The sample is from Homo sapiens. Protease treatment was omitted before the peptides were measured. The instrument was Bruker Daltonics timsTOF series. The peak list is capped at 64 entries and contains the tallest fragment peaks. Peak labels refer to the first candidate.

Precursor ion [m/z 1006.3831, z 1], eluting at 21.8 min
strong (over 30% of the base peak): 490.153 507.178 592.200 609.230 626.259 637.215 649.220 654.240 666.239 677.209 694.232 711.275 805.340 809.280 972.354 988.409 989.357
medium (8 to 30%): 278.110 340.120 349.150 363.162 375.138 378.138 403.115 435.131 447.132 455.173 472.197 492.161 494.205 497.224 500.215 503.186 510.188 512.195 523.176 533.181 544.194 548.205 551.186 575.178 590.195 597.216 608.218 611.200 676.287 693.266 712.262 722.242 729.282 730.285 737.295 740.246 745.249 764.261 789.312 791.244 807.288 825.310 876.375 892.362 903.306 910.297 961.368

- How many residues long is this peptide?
  Residue count: 8.

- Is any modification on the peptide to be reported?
  No, none.

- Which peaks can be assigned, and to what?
  278.110 (b2), 490.153 (b4-NH3), 500.215 (y4), 507.178 (b4), 597.216 (y5-H2O), 626.259 (a5), 637.215 (b5-NH3), 654.240 (b5), 693.266 (b6-H2O), 694.232 (b6-NH3), 711.275 (b6), 712.262 (y6-NH3), 729.282 (y6), 807.288 (b7-H2O), 825.310 (b7), 892.362 (y7), 988.409 (prec-H2O), 989.357 (prec-NH3)

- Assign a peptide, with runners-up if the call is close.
  NYNDFGNY
How sure: 0.99

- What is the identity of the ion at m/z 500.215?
  m/z 500.215 is due to y4, that is, the last 4 residues (FGNY), charge 1+.

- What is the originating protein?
  Heterogeneous nuclear ribonucleoproteins A2/B1 (HNRNPA2B1, P22626), residues 299 to 306; the same sequence is also encoded elsewhere (other genes: 1).

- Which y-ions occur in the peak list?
  y4, y6 and y7.

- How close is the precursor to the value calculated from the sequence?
  Calculated m/z: 1006.3901; error: -7.0 ppm.